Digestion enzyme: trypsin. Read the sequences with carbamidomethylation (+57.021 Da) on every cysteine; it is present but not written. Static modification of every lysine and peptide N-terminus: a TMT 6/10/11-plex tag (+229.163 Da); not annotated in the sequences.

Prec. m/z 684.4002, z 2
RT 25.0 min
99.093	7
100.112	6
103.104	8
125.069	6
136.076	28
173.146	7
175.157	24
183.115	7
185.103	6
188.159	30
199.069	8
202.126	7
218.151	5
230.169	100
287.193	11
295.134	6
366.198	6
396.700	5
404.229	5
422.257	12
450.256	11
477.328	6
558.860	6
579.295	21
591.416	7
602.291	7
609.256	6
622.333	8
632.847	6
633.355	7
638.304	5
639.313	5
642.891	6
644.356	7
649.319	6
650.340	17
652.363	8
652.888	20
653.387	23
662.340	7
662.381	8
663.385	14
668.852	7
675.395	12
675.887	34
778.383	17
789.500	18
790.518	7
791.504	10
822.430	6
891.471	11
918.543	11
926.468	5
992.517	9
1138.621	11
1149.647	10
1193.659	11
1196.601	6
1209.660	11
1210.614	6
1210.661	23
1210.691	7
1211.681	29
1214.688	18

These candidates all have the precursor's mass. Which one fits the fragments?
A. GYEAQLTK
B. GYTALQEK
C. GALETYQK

A fits best.

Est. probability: 99%
Fragment annotation: 136.076: imm. Y, 230.169: cleaved tag, 287.193: b(1), 422.257: a(2), 450.256: b(2), 477.328: y(2), 579.295: b(3), 622.333: a(4), 650.340: b(4), 675.395: precursor-H2O^2, 675.887: precursor-NH3^2, 778.383: b(5), 789.500: y(5), 891.471: b(6), 918.543: y(6), 992.517: b(7)